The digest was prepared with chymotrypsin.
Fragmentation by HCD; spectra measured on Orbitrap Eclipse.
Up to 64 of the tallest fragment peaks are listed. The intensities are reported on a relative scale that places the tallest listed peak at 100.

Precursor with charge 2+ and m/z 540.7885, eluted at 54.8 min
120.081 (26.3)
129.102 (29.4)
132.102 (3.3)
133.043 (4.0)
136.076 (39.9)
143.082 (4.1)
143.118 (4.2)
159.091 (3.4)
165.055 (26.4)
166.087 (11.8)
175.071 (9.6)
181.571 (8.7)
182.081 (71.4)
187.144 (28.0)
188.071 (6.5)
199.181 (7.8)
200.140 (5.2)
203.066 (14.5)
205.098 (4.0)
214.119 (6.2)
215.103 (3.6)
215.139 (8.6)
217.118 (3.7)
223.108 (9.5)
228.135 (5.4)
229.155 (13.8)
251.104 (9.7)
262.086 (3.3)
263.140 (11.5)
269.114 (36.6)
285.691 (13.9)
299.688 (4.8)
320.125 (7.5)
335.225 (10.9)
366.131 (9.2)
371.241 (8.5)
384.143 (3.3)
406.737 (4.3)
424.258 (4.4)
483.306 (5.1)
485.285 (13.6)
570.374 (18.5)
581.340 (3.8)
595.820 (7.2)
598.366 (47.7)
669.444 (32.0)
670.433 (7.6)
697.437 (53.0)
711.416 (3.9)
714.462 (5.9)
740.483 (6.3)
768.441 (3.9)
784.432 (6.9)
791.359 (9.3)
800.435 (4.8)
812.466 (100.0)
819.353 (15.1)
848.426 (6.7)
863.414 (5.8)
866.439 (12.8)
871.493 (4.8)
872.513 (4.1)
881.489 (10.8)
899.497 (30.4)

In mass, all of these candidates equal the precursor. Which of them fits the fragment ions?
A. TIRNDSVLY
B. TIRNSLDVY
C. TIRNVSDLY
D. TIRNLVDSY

Option D. The counts of b and y ions that match are 6 for A, 7 for B, 6 for C and 13 for D.

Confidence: 99%
Identified fragments: 182.081 (y1); 269.114 (y2); 384.143 (y3); 866.439 (y7); 215.139 (b2); 371.241 (b3); 485.285 (b4); 598.366 (b5); 299.688 (b5++); 697.437 (b6); 812.466 (b7); 406.737 (b7++); 899.497 (b8); 251.104 (y2-H2O); 366.131 (y3-H2O); 848.426 (y7-H2O); 581.340 (b5-NH3); 881.489 (b8-H2O); 187.144 (a2); 570.374 (a5); 669.444 (a6); 175.071 (internal-DS-CO); 200.140 (internal-NL-CO); 203.066 (internal-DS); 215.103 (internal-VD); 228.135 (internal-NL); 483.306 (internal-RNLV); 136.076 (immonium Y)